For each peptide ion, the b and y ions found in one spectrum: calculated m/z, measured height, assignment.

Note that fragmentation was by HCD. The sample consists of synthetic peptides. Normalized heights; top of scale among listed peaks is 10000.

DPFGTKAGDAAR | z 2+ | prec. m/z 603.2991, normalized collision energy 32
175.119 : 800 y(1)
213.087 : 1300 b(2)
317.193 : 2200 y(3)
344.690 : 300 y(7)++
360.155 : 500 b(3)
395.214 : 200 y(8)++
417.177 : 500 b(4)
423.725 : 1100 y(9)++
432.220 : 200 y(4)
489.242 : 1400 y(5)
497.259 : 2200 y(10)++
518.225 : 400 b(5)
545.786 : 10000 y(11)++
560.279 : 3201 y(6)
688.374 : 1801 y(7)
717.357 : 100 b(7)
774.378 : 300 b(8)
789.421 : 1200 y(8)
846.443 : 3999 y(9)
889.405 : 200 b(9)
993.511 : 1400 y(10)

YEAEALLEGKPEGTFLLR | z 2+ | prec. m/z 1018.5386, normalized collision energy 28
175.119 : 1000 y(1)
293.113 : 1000 b(2)
364.150 : 1500 b(3)
493.193 : 1000 b(4)
564.230 : 1500 b(5)
677.314 : 2500 b(6)
706.425 : 1000 y(6)
736.927 : 1000 y(13)++
772.446 : 1500 y(14)++
790.398 : 1500 b(7)
836.967 : 500 y(15)++
872.486 : 2000 y(16)++
919.441 : 1000 b(8)
932.520 : 10000 y(8)
1060.615 : 1000 y(9)
1104.557 : 500 b(10)
1117.636 : 6001 y(10)
1246.679 : 5000 y(11)
1359.763 : 3999 y(12)
1472.847 : 1500 y(13)
1543.884 : 500 y(14)

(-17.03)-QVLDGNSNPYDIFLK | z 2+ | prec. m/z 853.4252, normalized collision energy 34
147.113 : 3000 y(1)
211.108 : 300 b(2)
260.197 : 2600 y(2)
324.192 : 2200 b(3)
407.265 : 5801 y(3)
439.219 : 1400 b(4)
448.250 : 500 y(7)++
496.240 : 500 b(5)
520.349 : 2600 y(4)
610.283 : 500 b(6)
635.376 : 1899 y(5)
697.315 : 900 b(7)
798.440 : 800 y(6)
895.492 : 10000 y(7)
1009.535 : 1899 y(8)
1096.567 : 2200 y(9)
1210.610 : 600 y(10)
1267.632 : 900 y(11)
1382.659 : 500 y(12)